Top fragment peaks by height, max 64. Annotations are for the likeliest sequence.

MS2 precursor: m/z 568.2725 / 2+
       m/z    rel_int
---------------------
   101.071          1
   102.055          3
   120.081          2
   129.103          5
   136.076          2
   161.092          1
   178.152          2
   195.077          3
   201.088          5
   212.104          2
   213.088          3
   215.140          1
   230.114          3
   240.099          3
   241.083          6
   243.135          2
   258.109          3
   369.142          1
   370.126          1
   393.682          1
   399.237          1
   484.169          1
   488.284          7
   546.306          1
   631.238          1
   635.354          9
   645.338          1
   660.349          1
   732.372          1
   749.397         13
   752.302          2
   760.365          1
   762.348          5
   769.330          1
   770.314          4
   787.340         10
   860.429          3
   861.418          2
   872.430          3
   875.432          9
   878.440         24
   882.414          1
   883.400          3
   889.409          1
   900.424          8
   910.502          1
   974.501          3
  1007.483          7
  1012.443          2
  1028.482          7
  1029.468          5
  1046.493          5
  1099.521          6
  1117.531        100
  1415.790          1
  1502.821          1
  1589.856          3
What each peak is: 488.284 = y4, 635.354 = y5, 749.397 = y6, 878.440 = y7, 1007.483 = y8, 258.109 = b2, 1046.493 = b8, 201.088 = y2-H2O, 732.372 = y6-NH3, 860.429 = y7-H2O, 861.418 = y7-NH3, 240.099 = b2-H2O, 241.083 = b2-NH3, 369.142 = b3-H2O, 370.126 = b3-NH3, 484.169 = b4-NH3, 631.238 = b5-NH3, 787.340 = b6-NH3, 393.682 = b6-H2O 2+, 900.424 = b7-NH3, 1028.482 = b8-H2O, 1029.468 = b8-NH3, 101.071 = a1, 230.114 = a2, 215.140 = internal-LE-CO, 243.135 = internal-LE, 399.237 = internal-RLE, 546.306 = internal-FRLE, 102.055 = imm. E, 120.081 = imm. F
Shortlist:
1. QEENFRLEA	secure, 99%
Modified residues: none
Monoisotopic mass: 1134.5306 Da
Error: -0.1 ppm
Explained intensity: 45%
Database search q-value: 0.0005
Protein: Protein Hook homolog 1 (HOOK1, Q9UJC3)
Protein's organism: Homo sapiens
Measured neutral mass: 1134.530 Da

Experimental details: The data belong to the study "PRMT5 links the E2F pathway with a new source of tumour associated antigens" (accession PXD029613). The analysed material came from Homo sapiens. Experimental condition: strain: HCT116; material: colon cancer cells. No protease step here; the peptides were measured undigested. Mass spectrometer: Orbitrap Fusion Lumos.